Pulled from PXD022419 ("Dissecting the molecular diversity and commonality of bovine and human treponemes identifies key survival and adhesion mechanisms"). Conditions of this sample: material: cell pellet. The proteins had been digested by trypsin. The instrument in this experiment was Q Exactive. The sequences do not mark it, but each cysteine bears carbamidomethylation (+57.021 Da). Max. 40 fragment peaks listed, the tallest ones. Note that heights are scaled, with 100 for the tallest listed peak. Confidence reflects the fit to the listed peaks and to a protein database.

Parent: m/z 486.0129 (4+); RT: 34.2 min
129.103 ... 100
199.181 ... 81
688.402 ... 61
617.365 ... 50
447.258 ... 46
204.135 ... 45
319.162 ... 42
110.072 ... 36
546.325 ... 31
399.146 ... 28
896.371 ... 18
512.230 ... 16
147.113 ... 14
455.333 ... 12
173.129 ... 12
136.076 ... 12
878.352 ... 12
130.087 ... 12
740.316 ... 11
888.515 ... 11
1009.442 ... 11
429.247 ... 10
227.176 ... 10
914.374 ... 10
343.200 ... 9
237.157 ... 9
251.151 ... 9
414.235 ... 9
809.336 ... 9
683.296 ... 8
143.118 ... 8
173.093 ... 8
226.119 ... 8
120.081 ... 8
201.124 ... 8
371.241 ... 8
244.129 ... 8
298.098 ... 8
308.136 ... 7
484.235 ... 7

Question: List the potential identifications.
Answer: IITCHLGNGSSLAAVKDGK 99%

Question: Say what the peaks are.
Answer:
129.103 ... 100 [y1-H2O]
199.181 ... 81 [a2]
688.402 ... 61 [y7]
617.365 ... 50 [y6]
447.258 ... 46 [y4]
204.135 ... 45 [y2]
319.162 ... 42 [y3]
110.072 ... 36 [imm H]
546.325 ... 31 [y5]
399.146 ... 28 [TCH internal]
896.371 ... 18 [unknown]
512.230 ... 16 [ITCH internal]
147.113 ... 14 [y1]
455.333 ... 12 [unknown]
173.129 ... 12 [SL-CO internal]
136.076 ... 12 [unknown]
878.352 ... 12 [unknown]
130.087 ... 12 [y1-NH3]
740.316 ... 11 [unknown]
888.515 ... 11 [y9]
1009.442 ... 11 [unknown]
429.247 ... 10 [y4-H2O]
227.176 ... 10 [b2]
914.374 ... 10 [unknown]
343.200 ... 9 [VKD internal]
237.157 ... 9 [unknown]
251.151 ... 9 [HL internal]
414.235 ... 9 [AVKD internal]
809.336 ... 9 [unknown]
683.296 ... 8 [unknown]
143.118 ... 8 [unknown]
173.093 ... 8 [unknown]
226.119 ... 8 [unknown]
120.081 ... 8 [unknown]
201.124 ... 8 [SL internal]
371.241 ... 8 [unknown]
244.129 ... 8 [KD internal]
298.098 ... 8 [CH internal]
308.136 ... 7 [unknown]
484.235 ... 7 [unknown]